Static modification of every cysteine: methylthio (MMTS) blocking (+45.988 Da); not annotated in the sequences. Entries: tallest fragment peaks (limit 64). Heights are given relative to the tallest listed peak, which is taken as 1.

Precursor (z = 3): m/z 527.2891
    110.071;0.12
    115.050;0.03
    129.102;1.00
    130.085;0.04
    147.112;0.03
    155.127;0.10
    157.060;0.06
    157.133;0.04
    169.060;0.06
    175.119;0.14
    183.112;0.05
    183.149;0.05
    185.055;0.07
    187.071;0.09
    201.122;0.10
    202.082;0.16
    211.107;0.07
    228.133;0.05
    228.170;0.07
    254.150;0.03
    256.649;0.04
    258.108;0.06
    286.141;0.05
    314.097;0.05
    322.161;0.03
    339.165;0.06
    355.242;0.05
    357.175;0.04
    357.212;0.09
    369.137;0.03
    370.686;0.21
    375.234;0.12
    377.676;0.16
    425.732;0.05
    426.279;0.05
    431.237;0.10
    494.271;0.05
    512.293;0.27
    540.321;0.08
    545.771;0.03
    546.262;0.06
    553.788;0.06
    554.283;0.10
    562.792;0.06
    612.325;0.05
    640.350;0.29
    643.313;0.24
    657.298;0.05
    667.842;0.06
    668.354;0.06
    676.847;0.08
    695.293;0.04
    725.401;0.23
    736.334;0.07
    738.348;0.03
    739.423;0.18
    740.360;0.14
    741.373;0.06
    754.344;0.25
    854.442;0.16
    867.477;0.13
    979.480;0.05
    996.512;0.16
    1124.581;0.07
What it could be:
1. VKEVQEQVQHTVR (99%)
PTMs: none; Molecular formula: C67H114N22O22; Theoretical neutral mass: 1578.8478 Da; Precursor error: -1.5 ppm; Share of listed intensity explained: 34%; Cleavages seen: 10 of 12; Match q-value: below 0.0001; Source protein: Vacuolar transporter chaperone complex subunit 4 (VTC4, P47075); Organism: Saccharomyces cerevisiae; Measured neutral mass: 1578.845 Da
Peaks accounted for:
mz,ion
110.071,immonium H
175.119,y1
228.170,b2
256.649,y4²⁺
339.165,int. EVQ-H2O
357.175,int. EVQ
357.212,b3
375.234,y3
425.732,y7-NH3²⁺
512.293,y4
553.788,y9-H2O²⁺
554.283,y9-NH3²⁺
562.792,y9²⁺
612.325,y10²⁺
640.350,y5
667.842,y11-H2O²⁺
676.847,y11²⁺
739.423,y6
867.477,y7
996.512,y8
1124.581,y9

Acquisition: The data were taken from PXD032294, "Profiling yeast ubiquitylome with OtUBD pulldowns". Organism of origin: Saccharomyces cerevisiae. Recorded for this sample: material: whole cell lysate, affinity pulldown eluate; medium: YPD; time: mid-exponential phase. The protein sample was treated with trypsin for digestion. MS/MS acquired on Q Exactive.